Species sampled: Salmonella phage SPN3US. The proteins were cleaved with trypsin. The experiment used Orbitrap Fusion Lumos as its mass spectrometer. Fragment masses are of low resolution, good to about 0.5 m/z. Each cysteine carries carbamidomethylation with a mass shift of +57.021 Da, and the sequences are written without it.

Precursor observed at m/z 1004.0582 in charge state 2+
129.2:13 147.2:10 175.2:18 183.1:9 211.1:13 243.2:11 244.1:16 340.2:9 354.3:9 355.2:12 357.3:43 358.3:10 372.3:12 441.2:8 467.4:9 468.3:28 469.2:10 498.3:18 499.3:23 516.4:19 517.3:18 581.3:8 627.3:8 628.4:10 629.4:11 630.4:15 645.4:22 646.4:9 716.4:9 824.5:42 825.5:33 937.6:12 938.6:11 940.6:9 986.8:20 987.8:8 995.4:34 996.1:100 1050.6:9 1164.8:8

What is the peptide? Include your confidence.
1. NEQDKTQLIIPLEQPLK - 99%

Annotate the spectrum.
y1 at 147.2; y3 at 357.3; y7 at 824.5; y8 at 937.6; y9 at 1050.6; b2 at 244.1; b3 at 372.3; b6 at 716.4; y1-H2O at 129.2; y2-NH3 at 243.2; y3-NH3 at 340.2; y4-H2O at 467.4; y4-NH3 at 468.3; b3-H2O at 354.3; b3-NH3 at 355.2; precursor-H2O(2+) at 995.4; y3 iso1 at 358.3

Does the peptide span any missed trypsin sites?
1 left uncut: after K5.

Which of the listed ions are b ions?
b2, b3 and b6.